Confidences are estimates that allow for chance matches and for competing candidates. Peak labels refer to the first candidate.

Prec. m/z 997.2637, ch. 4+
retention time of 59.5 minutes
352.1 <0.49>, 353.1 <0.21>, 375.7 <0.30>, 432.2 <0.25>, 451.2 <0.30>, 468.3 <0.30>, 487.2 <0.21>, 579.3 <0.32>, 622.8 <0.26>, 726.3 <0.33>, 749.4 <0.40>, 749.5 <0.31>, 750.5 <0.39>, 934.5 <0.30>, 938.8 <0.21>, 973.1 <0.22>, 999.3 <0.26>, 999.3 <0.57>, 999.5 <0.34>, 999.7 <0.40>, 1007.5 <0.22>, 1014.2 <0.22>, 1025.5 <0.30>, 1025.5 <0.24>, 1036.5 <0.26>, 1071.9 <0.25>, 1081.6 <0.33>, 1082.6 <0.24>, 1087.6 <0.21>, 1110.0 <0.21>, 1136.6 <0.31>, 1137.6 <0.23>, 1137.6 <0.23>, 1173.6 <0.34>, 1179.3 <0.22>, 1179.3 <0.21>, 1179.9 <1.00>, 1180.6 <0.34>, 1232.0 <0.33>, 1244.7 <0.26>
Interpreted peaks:
* 468.3 = y4
* 749.4 = y7 +PAL
* 934.5 = y9 +GQ
* 1081.6 = y10 +F
* 1244.7 = y11 +Y
* 622.8 = y11 2+
* 1025.5 = y28 3+
* 1087.6 = y30 3+ +GE
* 1136.6 = y31 3+ +F
* 1179.3 = y32 3+ +Q
* 352.1 = b3 +FFG
* 451.2 = b4 +V
* 579.3 = b5 +Q
* 726.3 = b6 +F
* 973.1 = y18-H2O 2+
* 1082.6 = y10 13C
Matches:
1) FFGVQFGEPIWFKAGAQIFSAEGLNYFGQPALIHAK (0.90)
Formula: C194H273N45O47
Mass error: -2.5 ppm
Explained intensity: 39%
Observed mass: 3985.026 Da
Order not fixed by the main ion series: F1-G3, G7-E8, P9-N25, G28-Q29, P30-L32, I33-K36

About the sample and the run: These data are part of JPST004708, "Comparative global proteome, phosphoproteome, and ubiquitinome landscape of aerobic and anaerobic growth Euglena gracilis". Organism(s): Euglena gracilis. The digesting enzyme was trypsin. Fragments were measured at unit resolution, so match them within 0.5 m/z.